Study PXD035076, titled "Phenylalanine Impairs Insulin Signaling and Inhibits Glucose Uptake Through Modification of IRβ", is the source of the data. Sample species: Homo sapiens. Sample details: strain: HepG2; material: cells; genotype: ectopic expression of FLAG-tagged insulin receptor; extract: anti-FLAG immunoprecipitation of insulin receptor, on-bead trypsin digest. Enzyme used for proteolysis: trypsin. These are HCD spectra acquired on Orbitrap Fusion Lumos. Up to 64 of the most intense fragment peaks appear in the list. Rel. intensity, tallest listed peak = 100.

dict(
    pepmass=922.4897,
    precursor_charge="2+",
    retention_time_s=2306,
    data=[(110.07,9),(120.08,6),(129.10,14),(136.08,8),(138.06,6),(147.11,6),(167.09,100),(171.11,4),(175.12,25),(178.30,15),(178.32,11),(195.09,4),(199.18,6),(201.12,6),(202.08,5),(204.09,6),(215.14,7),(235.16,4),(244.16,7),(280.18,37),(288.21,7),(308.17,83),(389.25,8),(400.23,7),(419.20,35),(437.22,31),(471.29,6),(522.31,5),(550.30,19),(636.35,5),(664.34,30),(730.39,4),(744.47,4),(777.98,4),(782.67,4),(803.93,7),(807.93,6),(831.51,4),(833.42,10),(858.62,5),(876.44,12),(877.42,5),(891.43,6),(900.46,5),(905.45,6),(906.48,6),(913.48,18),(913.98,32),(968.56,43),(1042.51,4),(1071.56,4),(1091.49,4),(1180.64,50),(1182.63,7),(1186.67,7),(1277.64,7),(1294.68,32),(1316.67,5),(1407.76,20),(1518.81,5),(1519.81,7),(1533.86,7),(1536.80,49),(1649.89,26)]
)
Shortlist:
#1 H[+57.0215]LEINPDHSIIETLR (60%)
#2 [+57.0215]-HLEINPDHSIIETLR (30%)
The fragments leave the site open.
Protein match: Heat shock protein HSP 90-alpha (HSP90AA1, P07900); Residues: 633-647; Species: Homo sapiens
What each peak is under the best match: 175.12 [y1] | 288.21 [y2] | 389.25 [y3] | 744.47 [y6] | 968.56 [y8] | 1180.64 [y10] | 1294.68 [y11] | 1407.76 [y12] | 1536.80 [y13] | 1649.89 [y14] | 308.17 [b2] | 437.22 [b3] | 550.30 [b4] | 664.34 [b5] | 1277.64 [y11-NH3] | 1518.81 [y13-H2O] | 419.20 [b3-H2O] | 167.09 [a1] | 280.18 [a2] | 522.31 [a4] | 636.35 [a5] | 913.48 [precursor-H2O(2+)] | 913.98 [precursor-NH3(2+)] | 201.12 [internal SI] | 215.14 [internal TL] | 110.07 [immonium H] | 1519.81 [y13-H2O iso1]